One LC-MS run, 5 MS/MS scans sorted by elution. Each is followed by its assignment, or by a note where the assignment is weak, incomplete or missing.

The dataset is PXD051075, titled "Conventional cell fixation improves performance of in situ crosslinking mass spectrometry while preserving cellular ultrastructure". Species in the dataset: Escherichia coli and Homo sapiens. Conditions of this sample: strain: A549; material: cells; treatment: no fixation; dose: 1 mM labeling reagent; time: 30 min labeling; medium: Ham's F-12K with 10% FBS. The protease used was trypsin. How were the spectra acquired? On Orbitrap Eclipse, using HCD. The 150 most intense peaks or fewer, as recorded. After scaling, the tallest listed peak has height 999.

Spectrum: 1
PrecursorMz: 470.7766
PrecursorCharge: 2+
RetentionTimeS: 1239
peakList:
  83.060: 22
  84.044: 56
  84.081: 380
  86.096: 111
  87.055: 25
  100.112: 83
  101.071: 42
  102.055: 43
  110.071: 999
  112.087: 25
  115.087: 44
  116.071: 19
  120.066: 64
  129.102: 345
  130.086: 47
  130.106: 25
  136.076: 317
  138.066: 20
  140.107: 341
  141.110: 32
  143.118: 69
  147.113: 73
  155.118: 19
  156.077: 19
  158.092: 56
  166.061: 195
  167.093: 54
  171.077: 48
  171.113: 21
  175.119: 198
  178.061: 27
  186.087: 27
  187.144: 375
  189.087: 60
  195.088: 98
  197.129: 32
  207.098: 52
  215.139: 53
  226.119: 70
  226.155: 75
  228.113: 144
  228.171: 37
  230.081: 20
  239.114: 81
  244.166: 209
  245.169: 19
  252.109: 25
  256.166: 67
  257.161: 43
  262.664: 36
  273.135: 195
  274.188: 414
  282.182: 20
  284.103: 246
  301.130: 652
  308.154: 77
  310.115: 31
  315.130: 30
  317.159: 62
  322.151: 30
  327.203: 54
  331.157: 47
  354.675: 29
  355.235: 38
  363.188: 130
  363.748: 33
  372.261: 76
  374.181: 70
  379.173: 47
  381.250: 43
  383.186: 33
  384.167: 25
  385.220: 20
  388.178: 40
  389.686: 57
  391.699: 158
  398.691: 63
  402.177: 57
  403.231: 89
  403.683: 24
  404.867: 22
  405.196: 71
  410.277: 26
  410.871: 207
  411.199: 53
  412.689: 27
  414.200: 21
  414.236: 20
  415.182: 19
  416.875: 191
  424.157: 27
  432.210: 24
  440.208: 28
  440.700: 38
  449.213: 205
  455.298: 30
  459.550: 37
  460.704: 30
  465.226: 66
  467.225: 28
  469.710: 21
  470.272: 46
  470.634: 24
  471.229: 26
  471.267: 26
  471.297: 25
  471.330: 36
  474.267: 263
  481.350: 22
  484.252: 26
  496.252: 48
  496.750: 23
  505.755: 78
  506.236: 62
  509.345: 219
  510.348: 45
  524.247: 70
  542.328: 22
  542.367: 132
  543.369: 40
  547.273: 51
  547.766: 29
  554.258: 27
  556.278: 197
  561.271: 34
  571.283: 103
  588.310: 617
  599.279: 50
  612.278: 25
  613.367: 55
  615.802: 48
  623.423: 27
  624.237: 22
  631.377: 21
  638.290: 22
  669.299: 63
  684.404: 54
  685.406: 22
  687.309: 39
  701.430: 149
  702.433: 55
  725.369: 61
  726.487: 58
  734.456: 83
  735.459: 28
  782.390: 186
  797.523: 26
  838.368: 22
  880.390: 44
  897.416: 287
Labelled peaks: y1 120.066, y2 207.098, y4 432.210, b2 226.155, b3 410.277, b4 509.345, b6 734.456, y1-H2O 102.055, y2-H2O 189.087, y4-H2O 414.200, y4-NH3 415.182, a4 481.350, imm(Q-NH3) 84.044, imm(K-NH3) 84.081, imm(Q) 101.071, b4 M+1 510.348, b6 M+1 735.459
Leading candidate: KPK[Propionyl]VPQST
Reliability: 40%
Alternatives: another sequence or form, probability 60%

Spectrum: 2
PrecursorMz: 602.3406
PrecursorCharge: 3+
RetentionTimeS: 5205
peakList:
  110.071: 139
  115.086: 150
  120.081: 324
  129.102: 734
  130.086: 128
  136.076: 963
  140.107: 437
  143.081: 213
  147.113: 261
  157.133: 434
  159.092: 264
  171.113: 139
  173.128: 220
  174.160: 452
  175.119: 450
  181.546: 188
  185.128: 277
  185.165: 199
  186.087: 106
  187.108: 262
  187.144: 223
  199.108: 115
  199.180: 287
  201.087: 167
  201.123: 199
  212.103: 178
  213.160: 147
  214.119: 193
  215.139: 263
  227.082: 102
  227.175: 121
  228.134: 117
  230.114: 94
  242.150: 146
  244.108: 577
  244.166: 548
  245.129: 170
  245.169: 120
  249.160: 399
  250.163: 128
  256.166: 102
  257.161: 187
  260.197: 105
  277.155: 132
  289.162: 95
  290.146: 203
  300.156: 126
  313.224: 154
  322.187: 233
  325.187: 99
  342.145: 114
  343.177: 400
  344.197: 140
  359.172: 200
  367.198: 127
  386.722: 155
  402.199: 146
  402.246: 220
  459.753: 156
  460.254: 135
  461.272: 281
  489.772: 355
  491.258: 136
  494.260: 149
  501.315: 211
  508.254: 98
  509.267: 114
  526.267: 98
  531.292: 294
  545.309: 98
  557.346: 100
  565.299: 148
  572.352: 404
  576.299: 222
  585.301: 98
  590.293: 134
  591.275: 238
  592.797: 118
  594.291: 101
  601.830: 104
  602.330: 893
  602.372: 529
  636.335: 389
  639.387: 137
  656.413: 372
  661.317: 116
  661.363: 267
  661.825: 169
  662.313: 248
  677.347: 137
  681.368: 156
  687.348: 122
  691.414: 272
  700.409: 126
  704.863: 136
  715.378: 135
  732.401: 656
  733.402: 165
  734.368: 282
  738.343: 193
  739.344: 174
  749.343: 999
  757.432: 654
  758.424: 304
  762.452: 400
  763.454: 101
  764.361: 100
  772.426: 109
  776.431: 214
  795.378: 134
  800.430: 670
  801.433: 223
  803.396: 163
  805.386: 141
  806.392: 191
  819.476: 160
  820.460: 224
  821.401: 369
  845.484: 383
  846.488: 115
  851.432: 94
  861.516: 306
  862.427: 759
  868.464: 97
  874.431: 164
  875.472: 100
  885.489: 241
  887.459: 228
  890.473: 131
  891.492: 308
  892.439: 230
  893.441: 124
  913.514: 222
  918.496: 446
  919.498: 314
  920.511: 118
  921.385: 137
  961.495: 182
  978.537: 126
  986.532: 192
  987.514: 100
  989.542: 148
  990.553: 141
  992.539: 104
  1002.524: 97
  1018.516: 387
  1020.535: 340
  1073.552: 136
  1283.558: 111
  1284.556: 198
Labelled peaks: y1 175.119, y2 289.162, y3 402.246, y4 501.315, y5 572.352, y6 700.409, y7 757.432, y8 885.489, y9 986.532, b2 313.224, b4 557.346, b5 656.413, b6 819.476, y8-NH3 868.464, b5-NH3 639.387, imm(F) 120.081, imm(Y) 136.076
Leading candidate: KK[Propionyl]PFVYTQGQAVLNR
Reliability: 45%
Alternatives: K[Propionyl]KPFVYTQGQAVLNR, probability 25%; another sequence or form, probability 30%

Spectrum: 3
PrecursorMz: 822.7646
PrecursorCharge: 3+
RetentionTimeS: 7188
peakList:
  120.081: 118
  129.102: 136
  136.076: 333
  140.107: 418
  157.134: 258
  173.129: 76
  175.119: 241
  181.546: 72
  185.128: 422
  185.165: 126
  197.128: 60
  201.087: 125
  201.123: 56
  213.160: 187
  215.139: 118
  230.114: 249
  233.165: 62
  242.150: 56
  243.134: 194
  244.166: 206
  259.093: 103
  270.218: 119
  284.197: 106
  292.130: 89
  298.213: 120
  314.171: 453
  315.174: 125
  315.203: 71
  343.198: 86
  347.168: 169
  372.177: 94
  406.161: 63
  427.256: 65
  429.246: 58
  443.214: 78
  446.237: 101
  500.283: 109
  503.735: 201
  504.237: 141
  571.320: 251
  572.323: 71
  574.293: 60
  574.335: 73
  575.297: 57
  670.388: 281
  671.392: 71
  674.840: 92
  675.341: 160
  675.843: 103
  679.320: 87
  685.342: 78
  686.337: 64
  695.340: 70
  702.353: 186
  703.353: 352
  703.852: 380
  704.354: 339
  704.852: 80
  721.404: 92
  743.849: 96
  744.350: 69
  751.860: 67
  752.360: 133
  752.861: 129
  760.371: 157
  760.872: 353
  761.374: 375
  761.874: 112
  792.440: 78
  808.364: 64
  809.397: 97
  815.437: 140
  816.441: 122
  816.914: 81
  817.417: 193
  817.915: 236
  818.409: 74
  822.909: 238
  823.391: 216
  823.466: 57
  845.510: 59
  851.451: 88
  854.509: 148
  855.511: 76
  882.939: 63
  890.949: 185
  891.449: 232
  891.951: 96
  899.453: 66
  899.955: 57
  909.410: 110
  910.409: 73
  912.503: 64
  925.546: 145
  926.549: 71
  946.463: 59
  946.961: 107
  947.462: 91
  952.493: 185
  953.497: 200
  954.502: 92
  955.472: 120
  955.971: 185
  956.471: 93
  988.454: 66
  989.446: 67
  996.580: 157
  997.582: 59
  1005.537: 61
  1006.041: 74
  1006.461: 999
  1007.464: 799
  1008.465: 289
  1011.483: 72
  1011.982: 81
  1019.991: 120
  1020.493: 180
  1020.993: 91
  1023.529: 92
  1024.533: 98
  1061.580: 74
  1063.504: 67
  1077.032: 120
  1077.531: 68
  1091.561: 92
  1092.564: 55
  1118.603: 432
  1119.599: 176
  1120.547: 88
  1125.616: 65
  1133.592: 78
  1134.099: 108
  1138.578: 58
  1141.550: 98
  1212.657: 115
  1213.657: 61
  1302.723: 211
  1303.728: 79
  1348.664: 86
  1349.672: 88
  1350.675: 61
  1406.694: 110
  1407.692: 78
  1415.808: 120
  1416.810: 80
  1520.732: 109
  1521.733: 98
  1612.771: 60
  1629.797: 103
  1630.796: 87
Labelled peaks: y2 244.166, y3 315.203, y4 429.246, y5 500.283, y6 571.320, y7 670.388, y8 854.509, y9 925.546, y10 996.580, y11 1125.616, y12 1212.657, b5 574.335, b6 721.404, b7 792.440, b10 1091.561, b15 1612.771, y1-H2O 129.102, imm(F) 120.081, imm(Y) 136.076, y6 M+1 572.323, y7 M+1 671.392, y8 M+1 855.511, y9 M+1 926.549, y10 M+1 997.582, b10 M+1 1092.564, y12 M+1 1213.657
Leading candidate: KFNALFAQGNYSEAAK[Propionyl]VAANAPK
Reliability: 90%
Modified residues: propionylation on K16 | Elemental formula: C112H172N30O33 | Backbone bonds with an ion: 15 of 22

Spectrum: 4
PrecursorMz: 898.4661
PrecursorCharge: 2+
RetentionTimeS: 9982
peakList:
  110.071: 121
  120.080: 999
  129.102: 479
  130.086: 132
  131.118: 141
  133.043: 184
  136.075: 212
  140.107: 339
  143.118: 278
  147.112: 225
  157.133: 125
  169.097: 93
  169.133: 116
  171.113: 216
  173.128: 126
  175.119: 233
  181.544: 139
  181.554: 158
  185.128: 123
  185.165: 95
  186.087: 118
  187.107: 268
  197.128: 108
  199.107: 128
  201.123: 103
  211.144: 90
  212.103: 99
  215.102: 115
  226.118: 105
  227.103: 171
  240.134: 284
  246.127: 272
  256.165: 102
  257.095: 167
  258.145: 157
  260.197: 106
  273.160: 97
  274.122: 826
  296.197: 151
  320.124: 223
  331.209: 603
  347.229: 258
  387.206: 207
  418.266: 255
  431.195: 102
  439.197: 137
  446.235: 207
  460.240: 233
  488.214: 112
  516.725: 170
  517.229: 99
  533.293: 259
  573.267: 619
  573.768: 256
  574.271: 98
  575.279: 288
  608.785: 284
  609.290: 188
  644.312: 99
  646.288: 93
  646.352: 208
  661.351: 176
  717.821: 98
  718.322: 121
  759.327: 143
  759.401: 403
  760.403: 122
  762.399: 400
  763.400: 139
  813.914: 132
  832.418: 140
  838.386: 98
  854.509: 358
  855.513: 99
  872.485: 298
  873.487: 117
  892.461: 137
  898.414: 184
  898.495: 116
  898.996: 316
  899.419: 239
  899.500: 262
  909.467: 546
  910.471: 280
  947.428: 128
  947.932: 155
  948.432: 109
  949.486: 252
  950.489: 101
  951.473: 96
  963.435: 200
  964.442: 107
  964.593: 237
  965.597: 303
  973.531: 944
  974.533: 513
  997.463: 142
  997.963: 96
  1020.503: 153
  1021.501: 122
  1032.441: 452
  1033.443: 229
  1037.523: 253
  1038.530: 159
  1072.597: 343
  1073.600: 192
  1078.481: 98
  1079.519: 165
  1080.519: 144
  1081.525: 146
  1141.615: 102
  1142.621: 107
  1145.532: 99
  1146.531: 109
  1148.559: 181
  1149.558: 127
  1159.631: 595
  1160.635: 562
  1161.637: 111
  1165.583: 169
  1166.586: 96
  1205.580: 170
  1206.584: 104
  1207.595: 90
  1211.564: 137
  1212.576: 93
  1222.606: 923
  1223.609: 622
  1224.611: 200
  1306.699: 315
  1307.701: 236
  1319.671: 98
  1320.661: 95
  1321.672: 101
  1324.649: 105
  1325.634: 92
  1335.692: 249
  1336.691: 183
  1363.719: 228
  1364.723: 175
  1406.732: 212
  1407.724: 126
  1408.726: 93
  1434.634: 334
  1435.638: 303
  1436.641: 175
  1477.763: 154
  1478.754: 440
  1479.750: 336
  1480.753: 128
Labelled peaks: y1 175.119, y3 331.209, y4 446.235, y5 575.279, y6 759.401, y7 872.485, y8 973.531, y9 1072.597, y10 1159.631, y11 1306.699, y12 1363.719, y13 1478.754, b2 171.113, b10 1037.523, y10-H2O 1141.615, b10-NH3 1020.503, a2 143.118, int(FN[Deamidated]G) 320.124, imm(F) 120.080, y6 M+1 760.403, y7 M+1 873.487, y8 M+1 974.533, b10-NH3 M+1 1021.501, b10 M+1 1038.530, y9 M+1 1073.600, y10-H2O M+1 1142.621, y10 M+1 1160.635, y10 M+2 1161.637, y11 M+1 1307.701, y12 M+1 1364.723, y13 M+1 1479.750, y13 M+2 1480.753
Leading candidate: GIFN[Deamidated]GFSVTLK[Propionyl]EDGVR
Reliability: 90%
Modified residues: deamidation on N4 and propionylation on K11 | Elemental formula: C81H126N20O26 | Backbone bonds with an ion: 13 of 15

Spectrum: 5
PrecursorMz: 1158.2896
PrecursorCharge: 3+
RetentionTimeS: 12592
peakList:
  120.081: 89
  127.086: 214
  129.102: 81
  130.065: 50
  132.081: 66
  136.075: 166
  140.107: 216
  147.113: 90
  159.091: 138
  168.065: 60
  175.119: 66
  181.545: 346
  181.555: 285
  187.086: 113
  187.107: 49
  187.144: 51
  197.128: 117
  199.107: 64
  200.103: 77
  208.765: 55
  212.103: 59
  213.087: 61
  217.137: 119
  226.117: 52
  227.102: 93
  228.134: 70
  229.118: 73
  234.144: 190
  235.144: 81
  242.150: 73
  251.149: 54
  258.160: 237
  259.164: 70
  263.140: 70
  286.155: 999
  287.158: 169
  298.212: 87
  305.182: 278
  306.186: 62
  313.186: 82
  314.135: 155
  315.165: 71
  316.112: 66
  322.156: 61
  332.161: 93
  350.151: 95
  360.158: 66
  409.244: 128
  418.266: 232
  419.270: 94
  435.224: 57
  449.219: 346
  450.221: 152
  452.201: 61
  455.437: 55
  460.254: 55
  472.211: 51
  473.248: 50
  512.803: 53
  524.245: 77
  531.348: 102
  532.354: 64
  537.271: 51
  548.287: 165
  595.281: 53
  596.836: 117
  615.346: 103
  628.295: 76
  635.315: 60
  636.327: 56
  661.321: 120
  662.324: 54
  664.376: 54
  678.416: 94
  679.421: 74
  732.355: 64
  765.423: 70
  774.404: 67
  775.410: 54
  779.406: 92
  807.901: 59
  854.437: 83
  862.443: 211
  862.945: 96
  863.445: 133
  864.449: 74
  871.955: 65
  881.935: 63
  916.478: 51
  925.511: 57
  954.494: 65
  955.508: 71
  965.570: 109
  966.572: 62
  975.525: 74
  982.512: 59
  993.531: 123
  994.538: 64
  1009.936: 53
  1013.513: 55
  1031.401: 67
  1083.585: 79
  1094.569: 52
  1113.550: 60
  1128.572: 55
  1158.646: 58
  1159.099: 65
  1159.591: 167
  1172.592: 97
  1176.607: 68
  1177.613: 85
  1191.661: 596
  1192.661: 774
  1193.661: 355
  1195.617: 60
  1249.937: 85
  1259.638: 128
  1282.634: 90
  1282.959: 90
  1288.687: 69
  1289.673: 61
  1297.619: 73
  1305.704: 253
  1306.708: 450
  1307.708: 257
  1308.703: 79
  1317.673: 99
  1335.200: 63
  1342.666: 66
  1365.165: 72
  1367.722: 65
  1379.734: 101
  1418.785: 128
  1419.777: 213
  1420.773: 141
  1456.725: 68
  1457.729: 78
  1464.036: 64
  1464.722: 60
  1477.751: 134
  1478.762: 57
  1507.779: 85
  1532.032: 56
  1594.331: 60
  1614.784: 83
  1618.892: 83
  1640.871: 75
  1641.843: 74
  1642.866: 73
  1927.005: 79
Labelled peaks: y1 147.113, y2 234.144, y3 305.182, y4 418.266, y5 531.348, y6 678.416, y9 965.570, y11 1191.661, y12 1305.704, y13 1418.785, y26²⁺ 1419.777, b2 286.155, b3 449.219, b4 548.287, b5 635.315, b7 862.443, b13 1456.725, b14 1641.843, b15²⁺ 871.955, b17 1927.005, y1-H2O 129.102, y12-NH3 1288.687, y14-NH3²⁺ 765.423, b11-NH3²⁺ 628.295, a2 258.160, int(VS) 187.107, int(PE-CO) 199.107, int(AQ) 200.103, int(NP) 212.103, int(PE) 227.102, int(NI) 228.134, int(ID) 229.118, int(YV-CO) 235.144, int(QL) 242.150, int(HI) 251.149, int(YV) 263.140, int(IIA) 298.212, int(LAQ) 313.186, int(PES) 314.135, int(SNI) 315.165, int(WY-CO) 322.156, int(WY) 350.151, int(SSLF) 435.224, int(PESSLF) 661.321, imm(F) 120.081, imm(Y) 136.075, imm(W) 159.091, a2 M+1 259.164, b2 M+1 287.158, y3 M+1 306.186, y4 M+1 419.270, b3 M+1 450.221, y5 M+1 532.354, int(PESSLF) M+1 662.324, y6 M+1 679.421, b7 M+1 863.445, b7 M+2 864.449, y9 M+1 966.572, y11 M+1 1192.661, y11 M+2 1193.661, b13 M+1 1457.729
Leading candidate: VWYVSNIDGTHIAK[Carbamidomethyl]TLAQLNPESSLFIIASK
Reliability: 70%
Alternatives: another sequence or form, probability 30%